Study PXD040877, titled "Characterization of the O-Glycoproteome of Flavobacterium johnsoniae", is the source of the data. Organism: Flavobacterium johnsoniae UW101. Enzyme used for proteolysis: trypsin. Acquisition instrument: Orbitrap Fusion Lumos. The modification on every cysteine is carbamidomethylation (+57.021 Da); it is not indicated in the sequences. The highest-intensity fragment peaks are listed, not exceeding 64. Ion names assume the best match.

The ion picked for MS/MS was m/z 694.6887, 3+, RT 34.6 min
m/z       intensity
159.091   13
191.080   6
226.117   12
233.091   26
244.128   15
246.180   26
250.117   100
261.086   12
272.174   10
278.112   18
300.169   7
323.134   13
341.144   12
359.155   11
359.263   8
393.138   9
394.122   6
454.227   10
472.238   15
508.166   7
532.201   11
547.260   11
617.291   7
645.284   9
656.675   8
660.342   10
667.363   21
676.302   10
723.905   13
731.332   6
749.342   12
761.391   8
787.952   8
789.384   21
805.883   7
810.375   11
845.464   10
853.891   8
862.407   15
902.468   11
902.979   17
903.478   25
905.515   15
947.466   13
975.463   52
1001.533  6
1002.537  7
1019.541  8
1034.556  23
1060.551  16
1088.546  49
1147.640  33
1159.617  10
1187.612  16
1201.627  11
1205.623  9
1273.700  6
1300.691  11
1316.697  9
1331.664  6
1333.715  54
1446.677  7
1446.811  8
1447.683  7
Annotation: 159.091 = Imm-W, 244.128 = int(DK), 246.180 = y2, 250.117 = a2, 261.086 = b2-NH3, 272.174 = int(IW-CO), 278.112 = b2, 300.169 = int(IW), 359.155 = int(DDK), 359.263 = y3, 393.138 = b3, 394.122 = int(YDD), 472.238 = int(DDKI), 508.166 = b4, 547.260 = int(ENRF), 656.675 = y15^3, 667.363 = y10^2, 723.905 = y11^2, 731.332 = b6-H2O, 749.342 = b6, 787.952 = y12^2, 845.464 = y13^2, 853.891 = b13-NH3^2, 862.407 = b13^2, 902.979 = y14^2, 903.478 = y14^2 M+1, 905.515 = y7, 1034.556 = y8, 1147.640 = y9, 1316.697 = y10-NH3, 1333.715 = y10, 1446.811 = y11, 1447.683 = b11
Suggested sequence: NYDDKIWLENRFEIVK (confidence 99%)
Mods: none
Precursor error: -6.7 ppm
Explained intensity: 57%
Source protein: NADAR domain-containing protein (Fjoh_0750, A5FLX8)